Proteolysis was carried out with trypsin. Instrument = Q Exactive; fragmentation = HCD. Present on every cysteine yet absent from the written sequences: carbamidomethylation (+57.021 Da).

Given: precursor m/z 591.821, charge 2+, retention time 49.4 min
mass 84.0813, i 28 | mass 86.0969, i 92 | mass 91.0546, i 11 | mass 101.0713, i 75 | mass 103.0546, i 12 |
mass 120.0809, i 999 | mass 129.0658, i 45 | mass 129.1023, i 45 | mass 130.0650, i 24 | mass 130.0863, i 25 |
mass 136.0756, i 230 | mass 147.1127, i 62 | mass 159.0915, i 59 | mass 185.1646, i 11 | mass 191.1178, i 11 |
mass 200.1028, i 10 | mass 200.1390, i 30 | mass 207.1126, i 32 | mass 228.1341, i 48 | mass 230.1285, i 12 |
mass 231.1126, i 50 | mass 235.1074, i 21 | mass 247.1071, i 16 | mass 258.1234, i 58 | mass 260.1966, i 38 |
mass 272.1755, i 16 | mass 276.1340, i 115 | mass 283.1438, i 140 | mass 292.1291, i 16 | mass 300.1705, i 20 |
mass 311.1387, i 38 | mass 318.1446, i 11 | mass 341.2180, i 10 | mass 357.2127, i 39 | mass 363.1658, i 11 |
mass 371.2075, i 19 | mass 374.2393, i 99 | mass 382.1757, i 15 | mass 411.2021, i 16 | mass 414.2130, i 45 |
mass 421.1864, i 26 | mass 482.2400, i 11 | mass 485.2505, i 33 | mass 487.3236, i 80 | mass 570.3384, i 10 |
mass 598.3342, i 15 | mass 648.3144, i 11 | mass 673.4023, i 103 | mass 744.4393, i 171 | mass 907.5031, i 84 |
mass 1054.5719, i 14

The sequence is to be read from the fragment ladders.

For the precursor at m/z 591.821 in charge state 2+, the neutral mass is 1181.627 Da.

y series, read from the C-terminus, starting from water plus a proton (19.018):
y1 147.1127: +128.0949 = K
y2 260.1966: +113.0839 = L/I
y3 374.2393: +114.0427 = N
y4 487.3236: +113.0843 = L/I
y5 673.4023: +186.0787 = W
y6 744.4393: +71.0370 = A
y7 907.5031: +163.0638 = Y
y8 1054.5719: +147.0688 = F
Last y ion to MH+: 128.06 = a gap that fits Q, or A + G (order open)

b ladder (N-terminus first), start = proton (1.007):
b ion 129.0658: +128.0585 = a gap that fits Q, or A + G (order open)
b ion 276.1340: +147.0682 = F

The steps fix {128.0585}FYAWLNLK, where a mass stands for residues that they leave open. Each L may be isoleucine.

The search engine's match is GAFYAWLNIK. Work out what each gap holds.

The gap of 128.0585 is GA, calculated 128.059.
Peptide mass: 1181.623 Da (calculated).

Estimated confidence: 99%
What each peak is: imm F 120.0809, imm Y 136.0756, y6 744.4393, FY-CO internal 283.1438, b3 276.1340, y5 673.4023, y3 374.2393, imm L/I 86.0969, y7 907.5031, y4 487.3236, a2 101.0713, y1 147.1127, imm W 159.0915, b3-H2O 258.1234, LN internal 228.1341, y1-H2O 129.1023, b2 129.0658, WLN internal 414.2130, y3-NH3 357.2127, FY internal 311.1387, y2 260.1966, AWLN internal 485.2505, YA-CO internal 207.1126, LN-CO internal 200.1390, imm K-NH3 84.0813, b4-H2O 421.1864, y1-NH3 130.0863, YA internal 235.1074, WL internal 300.1705, AWL internal 371.2075, WL-CO internal 272.1755, AFY internal 382.1757, y8 1054.5719, LNI internal 341.2180